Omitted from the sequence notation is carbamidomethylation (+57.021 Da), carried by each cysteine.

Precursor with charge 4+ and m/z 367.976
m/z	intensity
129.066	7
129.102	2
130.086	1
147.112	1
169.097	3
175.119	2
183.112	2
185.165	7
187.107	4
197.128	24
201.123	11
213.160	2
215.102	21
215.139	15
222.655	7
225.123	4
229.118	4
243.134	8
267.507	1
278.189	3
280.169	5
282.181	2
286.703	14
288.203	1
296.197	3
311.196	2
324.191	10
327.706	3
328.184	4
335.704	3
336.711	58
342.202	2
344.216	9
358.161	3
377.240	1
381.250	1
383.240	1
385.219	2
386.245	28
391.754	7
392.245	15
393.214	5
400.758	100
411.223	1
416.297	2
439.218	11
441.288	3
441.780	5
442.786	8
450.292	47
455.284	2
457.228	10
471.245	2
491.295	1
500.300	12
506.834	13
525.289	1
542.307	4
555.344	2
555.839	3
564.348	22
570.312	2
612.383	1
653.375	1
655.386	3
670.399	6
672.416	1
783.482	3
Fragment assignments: 129.102 is y1-H2O, 130.086 is y1-NH3, 147.112 is y1, 185.165 is int IV-CO, 187.107 is int VD-CO, 201.123 is int DL-CO, 213.160 is int IV, 215.102 is int VD, 215.139 is a2, 225.123 is b2-H2O, 229.118 is int DL, 243.134 is b2, 267.507 is y6 3+, 278.189 is y4-NH3 2+, 286.703 is y4 2+, 324.191 is b3-H2O, 328.184 is int IVD, 335.704 is y5-NH3 2+, 342.202 is b3, 344.216 is y5 2+, 385.219 is int LDR, 391.754 is y6-H2O 2+, 392.245 is y6-NH3 2+, 400.758 is y6 2+, 416.297 is y3, 439.218 is b4-H2O, 441.288 is y7-H2O 2+, 441.780 is y7-NH3 2+, 450.292 is y7 2+, 457.228 is b4, 506.834 is y8 2+, 555.344 is y9-H2O 2+, 555.839 is y9-NH3 2+, 564.348 is y9 2+, 570.312 is b5, 653.375 is b11-NH3 2+, 670.399 is y5-NH3, 783.482 is y6-NH3
Leading candidate: EIVDLVLDRIRK
Estimated confidence: high, 99%
Calculated monoisotopic mass: 1467.8773 Da
Matched intensity: 66%
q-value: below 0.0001
Protein's organism: Trichoplusia ni
Measured neutral mass: 1467.875 Da

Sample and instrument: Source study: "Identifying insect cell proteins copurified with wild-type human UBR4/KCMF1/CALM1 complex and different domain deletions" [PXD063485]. The sample was obtained from Trichoplusia ni. The sample: strain: High Five cells; material: purified recombinant human UBR4/KCMF1/CALM1 complex with copurified insect proteins; extract: HisTrap affinity and size-exclusion purification. The peptides come from proteins digested with trypsin. Fragmentation was carried out by HCD, with Orbitrap Exploris 480 as the instrument.